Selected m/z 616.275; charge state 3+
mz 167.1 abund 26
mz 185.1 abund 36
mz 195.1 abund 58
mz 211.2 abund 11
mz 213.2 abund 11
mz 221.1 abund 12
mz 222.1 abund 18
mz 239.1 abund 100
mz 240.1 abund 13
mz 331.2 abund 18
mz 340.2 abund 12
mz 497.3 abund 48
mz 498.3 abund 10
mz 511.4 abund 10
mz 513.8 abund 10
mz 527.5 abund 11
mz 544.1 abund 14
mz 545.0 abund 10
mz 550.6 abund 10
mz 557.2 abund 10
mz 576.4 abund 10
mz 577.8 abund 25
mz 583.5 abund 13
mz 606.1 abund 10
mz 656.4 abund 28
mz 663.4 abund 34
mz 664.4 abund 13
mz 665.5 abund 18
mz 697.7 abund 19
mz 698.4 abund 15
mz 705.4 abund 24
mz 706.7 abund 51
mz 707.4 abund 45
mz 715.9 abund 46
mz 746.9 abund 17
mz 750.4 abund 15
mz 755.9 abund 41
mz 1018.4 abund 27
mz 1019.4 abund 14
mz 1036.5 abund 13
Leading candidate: THTTALAGR[Label:13C(6)15N(4)]S[Phospho]PS[Phospho]PASGR[Label:13C(6)15N(4)] [90%]
Modified residues: a heavy SILAC label on R9, phosphorylation on S10, phosphorylation on S12 and a heavy SILAC label on R17 | Formula: C56[13C]12H117N17[15N]8O30P2 | Theoretical neutral mass: 1845.8039 Da | Bonds covered: 6 of 16 | Precursor neutral mass: 1845.803 Da | Order not shown by the fragments: T1-H2, T4-A7, G8-S10, P11-S12, P13-G16
Ion assignments: 167.1 y1-H2O; 185.1 y1; 211.2 a2; 221.1 b2-H2O or b4^2; 239.1 b2; 340.2 b3; 497.3 y5; 498.3 y5 isotope; 527.5 y10-H3PO4^2; 544.1 b10^2; 576.4 y10^2; 663.4 y7-H3PO4; 705.4 y14-H3PO4^2; 755.9 y15-H3PO4^2

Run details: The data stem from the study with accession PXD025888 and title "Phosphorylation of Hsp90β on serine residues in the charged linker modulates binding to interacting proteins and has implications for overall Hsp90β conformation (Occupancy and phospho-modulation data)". Sample origin: Homo sapiens. Instrument = Orbitrap Fusion. Low-resolution MS/MS; allow 0.5 m/z on fragment masses.